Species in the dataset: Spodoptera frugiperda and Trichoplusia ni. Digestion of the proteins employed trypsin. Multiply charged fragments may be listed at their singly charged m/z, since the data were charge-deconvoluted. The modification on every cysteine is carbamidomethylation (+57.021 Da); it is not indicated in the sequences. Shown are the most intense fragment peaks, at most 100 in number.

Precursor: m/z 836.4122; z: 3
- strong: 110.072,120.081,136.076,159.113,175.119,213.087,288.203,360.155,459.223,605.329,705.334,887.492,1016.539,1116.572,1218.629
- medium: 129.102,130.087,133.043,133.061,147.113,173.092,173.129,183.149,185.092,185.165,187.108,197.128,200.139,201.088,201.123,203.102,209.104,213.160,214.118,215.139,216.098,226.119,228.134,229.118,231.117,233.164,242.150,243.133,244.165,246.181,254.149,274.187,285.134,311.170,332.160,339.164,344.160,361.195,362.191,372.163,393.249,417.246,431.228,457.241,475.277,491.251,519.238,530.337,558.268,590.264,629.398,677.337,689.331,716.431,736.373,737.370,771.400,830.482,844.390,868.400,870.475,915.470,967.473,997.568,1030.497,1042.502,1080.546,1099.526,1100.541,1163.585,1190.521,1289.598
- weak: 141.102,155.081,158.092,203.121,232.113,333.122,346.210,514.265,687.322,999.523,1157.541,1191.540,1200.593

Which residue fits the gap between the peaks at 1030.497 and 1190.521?
Measured gap 160.024 versus residue mass 160.031: a match to cysteine (C) with carbamidomethylation.

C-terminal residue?
Arginine (R).

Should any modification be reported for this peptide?
Yes, this peptide carries deamidation on N9.

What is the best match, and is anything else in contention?
SVYAHFPIN[Deamidated]CVTTEGNSVIEIR
Estimated confidence: secure

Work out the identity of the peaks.
110.07: H immonium
120.08: F immonium
133.04: C(cam) immonium
136.08: Y immonium
158.09: y1-NH3
159.11: a2
175.12: y1
187.11: b2
288.20: y2
332.16: b3-H2O
417.25: y3
519.24: int YAHF
558.27: b5
629.40: y5
677.34: a6
687.32: b6-H2O
705.33: b6
716.43: y6
830.48: y7
870.48: y8-NH3
887.49: y8
915.47: b8
999.52: y9-NH3
1016.54: y9
1030.50: b9
1190.52: b10
1218.63: y11
1289.60: b11